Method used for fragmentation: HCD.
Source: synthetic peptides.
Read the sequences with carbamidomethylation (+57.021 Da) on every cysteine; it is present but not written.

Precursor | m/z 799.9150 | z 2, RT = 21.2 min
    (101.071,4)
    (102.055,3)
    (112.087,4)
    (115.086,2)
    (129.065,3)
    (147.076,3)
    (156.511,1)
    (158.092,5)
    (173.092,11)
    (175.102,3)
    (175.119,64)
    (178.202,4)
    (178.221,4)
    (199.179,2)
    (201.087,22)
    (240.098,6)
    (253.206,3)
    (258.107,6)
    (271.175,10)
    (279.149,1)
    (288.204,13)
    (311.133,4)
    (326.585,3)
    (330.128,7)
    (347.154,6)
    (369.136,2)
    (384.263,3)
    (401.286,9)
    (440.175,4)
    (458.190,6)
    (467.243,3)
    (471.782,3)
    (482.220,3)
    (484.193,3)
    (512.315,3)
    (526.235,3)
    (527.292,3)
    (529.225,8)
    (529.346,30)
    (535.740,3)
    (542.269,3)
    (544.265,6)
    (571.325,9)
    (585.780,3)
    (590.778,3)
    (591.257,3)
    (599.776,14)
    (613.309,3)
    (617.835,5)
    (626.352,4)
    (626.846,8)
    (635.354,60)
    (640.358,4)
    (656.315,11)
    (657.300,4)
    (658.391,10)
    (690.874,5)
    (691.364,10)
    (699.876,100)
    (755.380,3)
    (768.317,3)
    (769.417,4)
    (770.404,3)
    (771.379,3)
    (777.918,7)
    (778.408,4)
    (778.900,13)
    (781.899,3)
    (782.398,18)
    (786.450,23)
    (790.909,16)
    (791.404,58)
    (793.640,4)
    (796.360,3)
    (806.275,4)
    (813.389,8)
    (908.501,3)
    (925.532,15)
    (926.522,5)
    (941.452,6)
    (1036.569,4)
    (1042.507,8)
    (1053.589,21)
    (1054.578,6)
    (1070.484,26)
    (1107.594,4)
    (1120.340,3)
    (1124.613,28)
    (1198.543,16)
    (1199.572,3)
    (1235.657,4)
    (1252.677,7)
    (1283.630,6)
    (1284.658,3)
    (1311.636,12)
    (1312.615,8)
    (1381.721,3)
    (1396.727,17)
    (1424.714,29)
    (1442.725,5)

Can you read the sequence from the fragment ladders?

Precursor m/z = 799.9150, charge = 2+, neutral mass = 1597.815 Da.

y series | from C-terminus | start H2O + H+ (19.018):
y1 175.119: +156.101 = R
y2 288.204: +113.085 = L/I
y3 401.286: +113.082 = L/I
y4 529.346: +128.060 = Q
y5 658.391: +129.045 = E
y6 786.450: +128.059 = Q
What remains between the final y ion and the whole peptide (MH+)? 812.37 = an unresolved gap

b series from the N-terminal end, starting value H+ (1.007):
b2 201.087: +200.080 = a gap consistent with A + E
b3 330.128: +129.041 = E
b4 458.190: +128.062 = Q
b5 529.225: +71.035 = A
b7 813.389: +284.164 = a gap consistent with Q + R
b8 941.452: +128.063 = Q
b9 1070.484: +129.032 = E
b10 1198.543: +128.059 = Q
b11 1311.636: +113.093 = L/I
b12 1424.714: +113.078 = L/I
Subtracting water and the last b ion from MH+: 156.10 = R

Result: <200.080>EQA<284.164>QEQLLR, incomplete where a mass is shown. Each L may be isoleucine.

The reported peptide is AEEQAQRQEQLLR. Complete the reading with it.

AE accounts for the 200.080 gap (calc. 200.080).
QR accounts for the 284.164 gap (calc. 284.160).
The whole peptide comes to 1597.817 Da, against 1597.815 measured.

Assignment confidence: 99%
Explained peaks: 699.88 (y(11)(2+)); 175.12 (y(1)); 635.35 (y(10)(2+)); 791.40 (parent-NH3(2+)); 529.35 (y(4)); 1424.71 (b(12)); 1124.61 (y(9)-NH3); 1070.48 (b(9)); 786.45 (y(6)); 201.09 (b(2)); 1053.59 (y(8)-NH3); 1198.54 (b(10)); 790.91 (parent-H2O(2+)); 925.53 (y(7)-NH3); 599.78 (b(10)(2+)); 288.20 (y(2)); 1311.64 (b(11)); 656.32 (b(11)(2+)); 173.09 (a(2)); 658.39 (y(5)); 691.36 (y(11)-NH3(2+)); 271.18 (y(2)-NH3); 401.29 (y(3)); 571.33 (y(9)(2+)); 626.85 (y(10)-NH3(2+)); 529.23 (b(5)); 813.39 (b(7)); 330.13 (b(3)); 1252.68 (y(10)-NH3); 258.11 (int EQ); 458.19 (b(4)); 240.10 (int EQ-H2O); 1283.63 (a(11)); 941.45 (b(8)); 158.09 (y(1)-NH3); 690.87 (y(11)-H2O(2+)); 101.07 (imm. Q); 440.18 (b(4)-H2O); 112.09 (imm. R-NH3); 626.35 (y(10)-H2O(2+)); 769.42 (y(6)-NH3); 590.78 (b(10)-H2O(2+)); 1381.72 (y(11)-NH3); 591.26 (b(10)-NH3(2+)); 542.27 (int QRQE); 535.74 (b(9)(2+)); 796.36 (b(7)-NH3); 471.78 (y(7)(2+)); 755.38 (y(12)-H2O(2+)); 384.26 (y(3)-NH3); 102.06 (imm. E); 527.29 (y(8)-NH3(2+)); 512.32 (y(4)-NH3)